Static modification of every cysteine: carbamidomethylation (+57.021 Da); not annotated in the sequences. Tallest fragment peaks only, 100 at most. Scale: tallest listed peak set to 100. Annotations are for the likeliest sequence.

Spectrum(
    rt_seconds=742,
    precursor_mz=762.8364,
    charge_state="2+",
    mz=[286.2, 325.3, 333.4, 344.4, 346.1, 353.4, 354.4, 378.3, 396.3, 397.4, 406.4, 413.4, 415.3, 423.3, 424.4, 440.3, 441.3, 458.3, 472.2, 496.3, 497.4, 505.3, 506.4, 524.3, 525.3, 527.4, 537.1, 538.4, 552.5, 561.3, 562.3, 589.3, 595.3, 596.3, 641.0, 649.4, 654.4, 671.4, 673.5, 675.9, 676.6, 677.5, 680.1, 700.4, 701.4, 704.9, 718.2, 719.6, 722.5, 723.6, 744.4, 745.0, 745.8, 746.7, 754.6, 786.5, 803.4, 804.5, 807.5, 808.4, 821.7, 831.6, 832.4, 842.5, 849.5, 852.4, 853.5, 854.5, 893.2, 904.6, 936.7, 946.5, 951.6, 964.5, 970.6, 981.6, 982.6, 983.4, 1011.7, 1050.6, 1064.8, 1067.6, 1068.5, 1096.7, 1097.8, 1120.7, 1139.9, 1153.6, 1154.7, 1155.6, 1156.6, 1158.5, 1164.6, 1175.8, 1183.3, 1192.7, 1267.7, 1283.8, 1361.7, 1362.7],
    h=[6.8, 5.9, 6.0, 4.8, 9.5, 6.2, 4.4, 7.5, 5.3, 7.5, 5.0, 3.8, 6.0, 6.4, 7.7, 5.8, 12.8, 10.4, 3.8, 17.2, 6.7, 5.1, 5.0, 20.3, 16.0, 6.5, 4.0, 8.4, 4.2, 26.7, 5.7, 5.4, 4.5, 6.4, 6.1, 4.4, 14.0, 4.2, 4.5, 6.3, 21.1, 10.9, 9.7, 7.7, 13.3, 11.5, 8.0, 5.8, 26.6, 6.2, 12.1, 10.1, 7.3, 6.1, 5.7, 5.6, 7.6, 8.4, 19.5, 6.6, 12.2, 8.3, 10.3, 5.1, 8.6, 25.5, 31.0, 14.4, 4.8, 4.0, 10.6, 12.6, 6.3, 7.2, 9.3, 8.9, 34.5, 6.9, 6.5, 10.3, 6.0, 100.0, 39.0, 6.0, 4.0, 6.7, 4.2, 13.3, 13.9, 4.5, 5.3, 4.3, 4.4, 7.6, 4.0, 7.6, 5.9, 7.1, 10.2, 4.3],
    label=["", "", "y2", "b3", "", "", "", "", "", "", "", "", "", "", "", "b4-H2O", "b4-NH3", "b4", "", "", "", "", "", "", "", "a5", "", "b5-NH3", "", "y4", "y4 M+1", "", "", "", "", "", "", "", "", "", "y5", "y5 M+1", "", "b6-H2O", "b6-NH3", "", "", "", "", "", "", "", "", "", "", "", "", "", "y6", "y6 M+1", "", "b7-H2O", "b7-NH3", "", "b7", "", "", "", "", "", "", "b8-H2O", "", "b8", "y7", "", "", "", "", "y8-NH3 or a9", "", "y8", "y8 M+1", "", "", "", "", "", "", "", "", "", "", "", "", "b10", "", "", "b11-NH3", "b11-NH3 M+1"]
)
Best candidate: QNTNPYMDNNWK, 0.99
PTMs: none
Molecular formula: C65H93N19O22S
Mass error: +7.8 ppm
Intensity explained: 39%
Observed mass: 1523.658 Da
Order taken from the database: Q1-T3, W11-K12

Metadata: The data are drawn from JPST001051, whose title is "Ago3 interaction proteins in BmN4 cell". Species sampled: Bombyx mori. The study looks for proteins that co-immunoprecipitate with the PIWI protein Ago3 in silkworm BmN4 cells, to find a Vasa-like helicase acting in piRNA ping-pong amplification. Lysates prepared with or without 1 mM EDTA were immunoprecipitated with anti-Ago3 antibody and the bound proteins were identified by mass spectrometry. Enzyme: trypsin. The peptide ions were fragmented by CID; the mass spectrometer was LTQ Orbitrap Velos. Fragment m/z values are accurate only to about 0.5.